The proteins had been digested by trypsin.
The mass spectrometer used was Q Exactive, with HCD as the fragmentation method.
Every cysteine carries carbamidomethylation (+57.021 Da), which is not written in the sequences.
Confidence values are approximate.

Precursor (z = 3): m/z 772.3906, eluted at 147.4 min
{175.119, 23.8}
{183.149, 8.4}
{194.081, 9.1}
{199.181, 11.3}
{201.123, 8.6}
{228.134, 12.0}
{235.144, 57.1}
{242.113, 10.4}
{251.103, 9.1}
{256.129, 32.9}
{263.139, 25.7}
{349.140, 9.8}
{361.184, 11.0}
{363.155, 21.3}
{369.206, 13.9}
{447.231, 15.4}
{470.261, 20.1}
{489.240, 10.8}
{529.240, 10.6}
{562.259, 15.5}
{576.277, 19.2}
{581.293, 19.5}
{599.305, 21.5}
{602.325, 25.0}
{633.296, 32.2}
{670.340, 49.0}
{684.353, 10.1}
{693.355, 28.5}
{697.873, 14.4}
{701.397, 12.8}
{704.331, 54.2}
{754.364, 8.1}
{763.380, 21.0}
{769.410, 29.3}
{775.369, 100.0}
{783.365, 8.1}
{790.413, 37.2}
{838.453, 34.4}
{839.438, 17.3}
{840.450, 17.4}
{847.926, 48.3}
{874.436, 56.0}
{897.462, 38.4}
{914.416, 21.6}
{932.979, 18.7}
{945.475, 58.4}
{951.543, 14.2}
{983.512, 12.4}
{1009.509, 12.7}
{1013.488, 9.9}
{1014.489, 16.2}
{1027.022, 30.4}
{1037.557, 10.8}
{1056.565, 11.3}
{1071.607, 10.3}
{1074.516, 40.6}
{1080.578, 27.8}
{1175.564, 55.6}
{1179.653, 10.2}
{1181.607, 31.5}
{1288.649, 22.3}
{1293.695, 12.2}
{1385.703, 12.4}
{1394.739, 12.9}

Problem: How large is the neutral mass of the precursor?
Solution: Using (m/z − 1.00728) × 3, the mass is 2314.150 Da.

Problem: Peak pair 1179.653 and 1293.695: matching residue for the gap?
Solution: Observed 114.042, residue mass 114.043, matched to asparagine (N).

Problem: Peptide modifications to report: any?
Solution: None.

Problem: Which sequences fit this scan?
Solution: VYSTAVDGQTNVEIHVLQGER
Reliability: secure

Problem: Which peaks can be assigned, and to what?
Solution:
775.369  b8-H2O
235.144  a2
847.926  y15^2
897.462  y16^2
790.413  y14^2
838.453  y7
1027.022  y19^2
1080.578  y9
263.139  b2
602.325  y5
175.119  y1
932.979  y17^2
697.873  y12^2
951.543  y8
1394.739  y12
701.397  y6
983.512  y18^2
1293.695  y11
361.184  y3
489.240  y4
1179.653  y10

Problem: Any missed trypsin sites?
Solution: No, none.

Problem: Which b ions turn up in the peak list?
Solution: b2.

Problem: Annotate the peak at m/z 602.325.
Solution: The ion y5 accounts for m/z 602.325: the last 5 residues (LQGER), charge 1+.

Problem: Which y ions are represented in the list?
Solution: y1, y3, y4, y5, y6, y7, y8, y9, y10, y11, y12, y14, y15, y16, y17, y18 and y19.